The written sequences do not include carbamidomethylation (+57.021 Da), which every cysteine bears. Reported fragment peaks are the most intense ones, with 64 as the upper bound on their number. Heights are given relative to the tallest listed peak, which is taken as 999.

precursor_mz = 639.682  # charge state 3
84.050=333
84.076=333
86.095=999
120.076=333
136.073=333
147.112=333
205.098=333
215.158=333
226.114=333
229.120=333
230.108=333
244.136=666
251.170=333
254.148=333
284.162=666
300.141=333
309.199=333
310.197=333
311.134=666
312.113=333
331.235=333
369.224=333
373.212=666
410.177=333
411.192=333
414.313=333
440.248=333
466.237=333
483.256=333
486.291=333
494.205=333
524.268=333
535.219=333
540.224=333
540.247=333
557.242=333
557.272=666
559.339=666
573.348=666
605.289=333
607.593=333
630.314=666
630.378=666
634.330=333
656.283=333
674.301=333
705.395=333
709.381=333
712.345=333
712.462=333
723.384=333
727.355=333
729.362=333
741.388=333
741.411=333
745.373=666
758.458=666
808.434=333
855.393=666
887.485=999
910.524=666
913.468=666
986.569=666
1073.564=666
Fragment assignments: 86.10 -> Imm-L/I; 147.11 -> y1; 284.16 -> b3-18; 331.24 -> y3; 373.21 -> b4; 486.29 -> b5; 559.34 -> y5; 630.38 -> y6; 727.36 -> b8-18; 741.41 -> y7-17; 745.37 -> b8; 808.43 -> y16^2; 887.49 -> y8; 913.47 -> b10-18; 986.57 -> y9; 1073.56 -> y10
Putative IDs:
#1 TSIAISDGVSVEQAEVLAK | 99%
Formula: C82H141N21O31; Matched intensity: 33%; Backbone bonds with an ion: 11 of 18; Protein: Multifunctional fusion protein (rpoB, A0A387LBI0); Location: 2614-2632; Taxon: Helicobacter pylori

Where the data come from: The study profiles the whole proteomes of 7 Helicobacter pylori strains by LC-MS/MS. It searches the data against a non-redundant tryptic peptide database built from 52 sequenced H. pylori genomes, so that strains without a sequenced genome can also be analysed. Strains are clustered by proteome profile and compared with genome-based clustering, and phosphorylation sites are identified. Conditions of this sample: organism: Helicobacter pylori. Peptides were produced with trypsin as the protease.